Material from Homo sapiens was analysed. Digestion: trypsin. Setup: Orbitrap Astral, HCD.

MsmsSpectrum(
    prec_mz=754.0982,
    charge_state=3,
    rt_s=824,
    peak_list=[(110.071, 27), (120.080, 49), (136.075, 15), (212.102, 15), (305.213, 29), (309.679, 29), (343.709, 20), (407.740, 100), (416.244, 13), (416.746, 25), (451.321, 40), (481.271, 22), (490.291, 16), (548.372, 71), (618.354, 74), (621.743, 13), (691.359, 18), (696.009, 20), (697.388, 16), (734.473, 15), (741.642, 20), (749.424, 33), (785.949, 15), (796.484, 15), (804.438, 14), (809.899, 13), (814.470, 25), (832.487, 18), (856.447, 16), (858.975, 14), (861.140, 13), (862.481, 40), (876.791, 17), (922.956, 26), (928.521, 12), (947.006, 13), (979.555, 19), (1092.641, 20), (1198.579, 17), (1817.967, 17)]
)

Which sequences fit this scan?
(tmtpro)-GGAQITFLATFDVSPK(tmtpro) (secure)

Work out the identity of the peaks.
120.08	imm(F)
305.21	tag ion
416.24	y5-H2O^2+
416.75	y5-NH3^2+
451.32	y1
490.29	b3
548.37	y2
618.35	b4
734.47	y4
814.47	b6-H2O
832.49	b6
979.56	b7
1092.64	b8

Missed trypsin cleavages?
No missed cleavages.

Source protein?
Integrin alpha-X (ITGAX, P20702), residues 872 to 887.